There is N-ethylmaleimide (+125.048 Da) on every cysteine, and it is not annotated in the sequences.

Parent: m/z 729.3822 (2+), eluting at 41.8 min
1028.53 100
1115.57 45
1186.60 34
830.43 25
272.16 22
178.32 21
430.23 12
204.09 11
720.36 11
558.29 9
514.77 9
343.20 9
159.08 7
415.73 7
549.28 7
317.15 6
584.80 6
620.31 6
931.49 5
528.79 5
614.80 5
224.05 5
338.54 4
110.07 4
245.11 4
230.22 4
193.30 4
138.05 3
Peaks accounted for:
620.31 → y6
830.43 → y8 +PL
415.73 → y8(2+)
931.49 → y9 +T
1028.53 → y10 +P
514.77 → y10(2+)
1115.57 → y11 +S
558.29 → y11(2+)
159.08 → b2 +SA
272.16 → b3 +I
343.20 → b4 +A
430.23 → b5 +S
1186.60 → b13
549.28 → y11-18(2+)
584.80 → y12-18(2+)
Suggested sequence: SAIASPTPLSSSSPR
Conf.: 99%
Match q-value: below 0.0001
Neutral mass: 1456.750 Da
Peptide ends: one end was not made by the enzyme
Stretches of unproven order: S1-A2, P8-L9, P14-R15

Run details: Species in the dataset: Yarrowia lipolytica and Rhodotorula toruloides. Sample conditions: strain: IFO0880; material: cells; method: label-free data-dependent acquisition, Orbitrap Fusion Lumos. The enzyme used for digestion was trypsin. Fragment ions were generated by HCD.